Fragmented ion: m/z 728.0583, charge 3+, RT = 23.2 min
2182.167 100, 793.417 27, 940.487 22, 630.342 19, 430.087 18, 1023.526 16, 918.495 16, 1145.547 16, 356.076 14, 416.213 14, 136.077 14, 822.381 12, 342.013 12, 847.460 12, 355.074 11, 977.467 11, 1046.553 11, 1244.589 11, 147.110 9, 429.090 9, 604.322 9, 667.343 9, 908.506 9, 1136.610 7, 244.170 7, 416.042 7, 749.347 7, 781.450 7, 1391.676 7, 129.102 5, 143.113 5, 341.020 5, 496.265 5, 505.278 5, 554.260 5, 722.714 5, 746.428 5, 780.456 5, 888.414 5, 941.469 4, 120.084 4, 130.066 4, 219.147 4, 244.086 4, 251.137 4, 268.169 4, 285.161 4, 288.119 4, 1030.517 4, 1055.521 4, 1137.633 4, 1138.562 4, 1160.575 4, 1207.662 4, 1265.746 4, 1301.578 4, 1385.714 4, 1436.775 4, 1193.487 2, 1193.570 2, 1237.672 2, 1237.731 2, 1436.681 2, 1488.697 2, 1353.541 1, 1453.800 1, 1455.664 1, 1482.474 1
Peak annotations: 244.170 = y2 +PK; 746.428 = y6; 847.460 = y7 +T; 918.495 = y8 +A; 1046.553 = y9 +Q; 908.506 = b7; 1023.526 = b8 +D; 1136.610 = b9 +L; 1436.775 = b12 +QAT; 129.102 = y1-H2O; 1385.714 = y12-NH3; 2182.167 = precursor; 136.077 = Y immonium
Leading candidate: RYSFLLQDLQATNKPYPK (probable)
Elemental formula: C101H156N26O28
Mass error: -2.4 ppm
Explained intensity: 36%
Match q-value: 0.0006
Measured neutral mass: 2181.153 Da
Stretches of unproven order: R1-Q7, N13-Y16, P17-K18
Likely interfering peptide: LDKPYSEGSPAVFYTIPDGK/3 at m/z 728.70, with 416.213 = y4; 630.342 = y6; 1145.547 = b11; 1391.676 = b13

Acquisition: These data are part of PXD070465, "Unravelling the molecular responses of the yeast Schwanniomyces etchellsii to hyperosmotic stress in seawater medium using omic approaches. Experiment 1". Experimental condition: organism: Schwanniomyces etchellsii; strain: CECT 11406; material: yeast cells. Digestion was done with trypsin. The instrument used was TripleTOF 6600+.